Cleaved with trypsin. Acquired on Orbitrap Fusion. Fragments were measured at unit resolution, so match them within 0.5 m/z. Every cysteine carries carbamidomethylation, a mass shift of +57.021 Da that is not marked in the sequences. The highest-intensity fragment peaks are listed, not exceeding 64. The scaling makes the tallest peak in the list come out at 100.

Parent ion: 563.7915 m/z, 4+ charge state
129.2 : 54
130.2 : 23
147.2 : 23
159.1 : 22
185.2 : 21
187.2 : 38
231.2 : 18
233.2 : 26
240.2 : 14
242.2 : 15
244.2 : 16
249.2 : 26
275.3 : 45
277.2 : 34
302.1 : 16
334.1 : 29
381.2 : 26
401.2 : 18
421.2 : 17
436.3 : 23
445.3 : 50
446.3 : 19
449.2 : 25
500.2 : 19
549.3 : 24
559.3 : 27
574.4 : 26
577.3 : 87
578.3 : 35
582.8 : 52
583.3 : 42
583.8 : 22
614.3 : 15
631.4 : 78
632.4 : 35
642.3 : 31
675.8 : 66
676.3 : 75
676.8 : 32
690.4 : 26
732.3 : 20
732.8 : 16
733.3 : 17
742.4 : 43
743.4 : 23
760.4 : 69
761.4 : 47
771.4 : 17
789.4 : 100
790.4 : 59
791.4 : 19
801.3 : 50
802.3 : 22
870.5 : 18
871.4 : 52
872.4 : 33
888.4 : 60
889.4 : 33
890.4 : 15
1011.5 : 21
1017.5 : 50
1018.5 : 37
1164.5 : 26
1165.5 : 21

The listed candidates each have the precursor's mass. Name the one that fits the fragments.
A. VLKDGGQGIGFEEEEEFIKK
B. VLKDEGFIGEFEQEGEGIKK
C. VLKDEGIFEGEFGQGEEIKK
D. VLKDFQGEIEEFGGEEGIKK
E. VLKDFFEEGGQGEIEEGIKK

B

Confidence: almost certain, 99%
Ions assigned:
  147.2 y1
  275.3 y2
  445.3 y4
  446.3 y4 M+1
  559.3 p-H2O++++
  574.4 y5
  582.8 y10++
  614.3 y6-NH3 or a6
  631.4 y6
  632.4 y6 M+1
  642.3 b6
  676.3 y12++
  732.3 y13++
  760.4 y7
  771.4 b7-H2O
  789.4 b7
  790.4 b7 M+1
  870.5 y8-H2O
  888.4 y8
  889.4 y8 M+1
  1011.5 y18-H2O++
  1017.5 y9
  1018.5 y9 M+1
  1164.5 y10
  1165.5 y10 M+1